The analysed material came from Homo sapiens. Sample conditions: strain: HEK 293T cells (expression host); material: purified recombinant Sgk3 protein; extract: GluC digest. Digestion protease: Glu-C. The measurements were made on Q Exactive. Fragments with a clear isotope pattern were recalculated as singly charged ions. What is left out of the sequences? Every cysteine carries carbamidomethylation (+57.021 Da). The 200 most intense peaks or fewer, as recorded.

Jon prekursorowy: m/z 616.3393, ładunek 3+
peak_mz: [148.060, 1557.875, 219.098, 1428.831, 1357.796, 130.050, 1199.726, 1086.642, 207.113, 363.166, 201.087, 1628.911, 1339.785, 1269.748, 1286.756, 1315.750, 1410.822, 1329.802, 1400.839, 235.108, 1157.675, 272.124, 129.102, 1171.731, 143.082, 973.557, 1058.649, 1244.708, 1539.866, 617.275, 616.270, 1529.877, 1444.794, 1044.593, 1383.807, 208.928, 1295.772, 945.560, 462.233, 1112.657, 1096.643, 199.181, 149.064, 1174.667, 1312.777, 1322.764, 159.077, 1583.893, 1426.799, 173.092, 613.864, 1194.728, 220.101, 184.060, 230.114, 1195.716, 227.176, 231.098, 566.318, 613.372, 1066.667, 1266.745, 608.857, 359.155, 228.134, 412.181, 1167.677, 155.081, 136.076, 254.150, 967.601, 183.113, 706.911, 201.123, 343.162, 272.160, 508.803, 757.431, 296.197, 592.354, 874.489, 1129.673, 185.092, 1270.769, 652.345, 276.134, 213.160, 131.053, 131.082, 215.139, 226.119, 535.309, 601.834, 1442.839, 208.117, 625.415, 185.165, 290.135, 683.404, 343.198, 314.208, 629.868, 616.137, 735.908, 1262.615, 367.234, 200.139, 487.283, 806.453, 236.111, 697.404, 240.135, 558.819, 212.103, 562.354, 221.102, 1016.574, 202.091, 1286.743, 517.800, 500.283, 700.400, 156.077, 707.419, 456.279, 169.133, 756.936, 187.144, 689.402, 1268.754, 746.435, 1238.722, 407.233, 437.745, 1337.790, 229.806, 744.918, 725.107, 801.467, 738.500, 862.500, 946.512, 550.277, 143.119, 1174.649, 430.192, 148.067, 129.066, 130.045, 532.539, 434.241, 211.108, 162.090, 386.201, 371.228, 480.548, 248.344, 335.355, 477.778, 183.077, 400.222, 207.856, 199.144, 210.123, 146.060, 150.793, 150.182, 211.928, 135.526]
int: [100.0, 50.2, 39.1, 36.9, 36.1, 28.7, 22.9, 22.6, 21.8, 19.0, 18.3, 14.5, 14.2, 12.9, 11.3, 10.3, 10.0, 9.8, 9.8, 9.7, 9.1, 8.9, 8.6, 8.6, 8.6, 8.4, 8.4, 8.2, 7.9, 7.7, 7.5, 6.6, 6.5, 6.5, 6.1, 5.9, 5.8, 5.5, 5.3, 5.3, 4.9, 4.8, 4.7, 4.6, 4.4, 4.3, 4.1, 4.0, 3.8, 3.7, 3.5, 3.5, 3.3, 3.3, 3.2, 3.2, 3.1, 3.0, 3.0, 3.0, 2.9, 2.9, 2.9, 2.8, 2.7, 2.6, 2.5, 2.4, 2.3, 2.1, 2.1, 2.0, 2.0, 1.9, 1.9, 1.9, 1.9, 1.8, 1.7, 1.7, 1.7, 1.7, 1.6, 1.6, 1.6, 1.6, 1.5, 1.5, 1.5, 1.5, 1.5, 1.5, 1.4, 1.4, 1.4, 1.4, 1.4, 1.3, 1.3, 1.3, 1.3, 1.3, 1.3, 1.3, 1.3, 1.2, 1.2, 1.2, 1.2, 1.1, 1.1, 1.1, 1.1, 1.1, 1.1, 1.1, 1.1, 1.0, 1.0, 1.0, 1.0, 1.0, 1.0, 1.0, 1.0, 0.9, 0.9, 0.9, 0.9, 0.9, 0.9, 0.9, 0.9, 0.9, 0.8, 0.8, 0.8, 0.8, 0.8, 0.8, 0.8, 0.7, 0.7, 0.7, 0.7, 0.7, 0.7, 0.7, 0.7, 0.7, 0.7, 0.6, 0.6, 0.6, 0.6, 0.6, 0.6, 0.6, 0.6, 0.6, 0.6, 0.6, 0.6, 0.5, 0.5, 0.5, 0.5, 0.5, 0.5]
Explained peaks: 148.060 is y1 +E | 219.098 is y2 +A | 290.135 is y3 +A | 235.108 is b2 +SF | 363.166 is b3 +Q | 462.233 is b4 +V | 746.435 is b6 +KR | 874.489 is b7 +Q | 437.745 is b7++ | 973.557 is b8 +V | 487.283 is b8++ | 1086.642 is b9 +L | 1199.726 is b10 +L | 1286.756 is b11 +S | 1357.796 is b12 +A | 1428.831 is b13 +A | 1557.875 is b14 +E | 1628.911 is b15 +A | 130.050 is y1-H2O | 201.087 is y2-H2O | 272.124 is y3-H2O | 535.309 is b9-NH3++ | 1268.754 is b11-H2O | 1339.785 is b12-H2O | 1410.822 is b13-H2O | 1539.866 is b14-H2O | 806.453 is b15-NH3++ | 207.113 is a2 | 434.241 is a4 | 945.560 is a8 | 1058.649 is a9 | 1171.731 is a10 | 1329.802 is a12 | 1400.839 is a13 | 1529.877 is a14 | 131.082 is internal SA-CO | 143.082 is internal AA | 159.077 is internal SA | 183.113 is internal LS-H2O | 185.165 is internal VL-CO | 199.181 is internal LL-CO | 200.139 is internal QV-CO | 201.123 is internal LS | 212.103 is internal SAA-H2O | 213.160 is internal VL | 227.176 is internal LL | 228.134 is internal QV | 230.114 is internal SAA | 254.150 is internal LSA-H2O | 272.160 is internal LSA | 276.134 is internal FQ | 296.197 is internal LLS-H2O | 314.208 is internal LLS | 343.162 is internal AAEA | 343.198 is internal LSAA | 359.155 is internal SAAE | 131.053 is y1-H2O 13C | 149.064 is y1 13C | 202.091 is y2-H2O 13C | 208.117 is a2 13C | 220.101 is y2 13C | 221.102 is y2 13C2 | 236.111 is b2 13C
Peptide call: SFQVKRQVLLSAAEAAE (0.99)
Modified residues: none
Elemental formula: C81H135N23O26
Precursor error: +0.7 ppm
Share of listed intensity explained: 72%
Bonds covered: 14 of 16
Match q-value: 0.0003
From protein: T-complex protein 1 subunit beta (CCT2, P78371)
Order not fixed by the main ion series: S1-F2, K5-R6